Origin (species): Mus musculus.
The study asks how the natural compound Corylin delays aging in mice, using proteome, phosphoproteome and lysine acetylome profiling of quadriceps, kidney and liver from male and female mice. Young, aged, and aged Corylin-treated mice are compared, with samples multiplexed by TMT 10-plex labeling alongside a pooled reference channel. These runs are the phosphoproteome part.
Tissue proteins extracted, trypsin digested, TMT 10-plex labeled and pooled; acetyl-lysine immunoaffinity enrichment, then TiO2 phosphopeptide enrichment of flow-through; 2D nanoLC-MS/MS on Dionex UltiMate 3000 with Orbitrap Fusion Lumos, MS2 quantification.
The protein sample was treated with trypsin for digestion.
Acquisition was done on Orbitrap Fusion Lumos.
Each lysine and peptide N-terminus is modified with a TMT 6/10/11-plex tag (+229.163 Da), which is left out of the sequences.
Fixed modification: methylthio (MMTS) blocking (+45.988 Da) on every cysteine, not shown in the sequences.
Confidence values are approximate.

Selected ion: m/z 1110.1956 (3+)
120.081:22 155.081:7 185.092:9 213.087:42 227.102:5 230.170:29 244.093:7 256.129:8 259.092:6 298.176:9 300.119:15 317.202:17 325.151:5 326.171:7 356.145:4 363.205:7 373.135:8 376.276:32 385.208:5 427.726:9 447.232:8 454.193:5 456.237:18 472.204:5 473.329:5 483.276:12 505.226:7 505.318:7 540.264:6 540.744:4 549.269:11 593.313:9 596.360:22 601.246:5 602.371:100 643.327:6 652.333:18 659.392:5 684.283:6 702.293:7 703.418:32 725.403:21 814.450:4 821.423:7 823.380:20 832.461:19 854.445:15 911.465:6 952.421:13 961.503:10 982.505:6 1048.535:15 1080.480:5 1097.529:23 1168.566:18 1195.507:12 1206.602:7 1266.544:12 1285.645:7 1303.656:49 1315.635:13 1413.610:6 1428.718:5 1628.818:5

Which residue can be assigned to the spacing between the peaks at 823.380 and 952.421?
They sit 129.041 apart, and that matches glutamate (E) (residue mass 129.043).

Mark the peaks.
376.276 y1; 505.318 y2; 602.371 y3; 703.418 y4; 832.461 y5; 961.503 y6; 1048.535 y7; 1206.602 y9; 1303.656 y10; 652.333 y10 2+; 1628.818 y13; 317.202 b1; 823.380 b5; 952.421 b6; 1080.480 b8; 1195.507 b9; 1266.544 b10; 1413.610 b11; 814.450 y5-H2O; 1285.645 y10-H2O; 643.327 y10-H2O 2+; 483.276 b3-H3PO4; 596.360 b4-H3PO4; 725.403 b5-H3PO4; 854.445 b6-H3PO4; 911.465 b7-H3PO4; 982.505 b8-H3PO4; 1097.529 b9-H3PO4; 1168.566 b10-H3PO4; 1315.635 b11-H3PO4; 1428.718 b12-H3PO4; 155.081 int(PG); 185.092 int(SP); 213.087 int(PD); 227.102 int(PE); 244.093 int(GAD); 256.129 int(PGT); 259.092 int(EE); 300.119 int(SPD); 326.171 int(PDI); 373.135 int(EGAD); 385.208 int(ISSP); 472.204 int(PGTSE); 601.246 int(PGTSEE); 120.081 imm. F; 230.170 cleaved tag

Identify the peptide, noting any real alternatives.
SPS[+79.9663]LEEGADAFISSPDIPGTSEETPEK [0.90]; or S[+79.9663]PSLEEGADAFISSPDIPGTSEETPEK [0.10]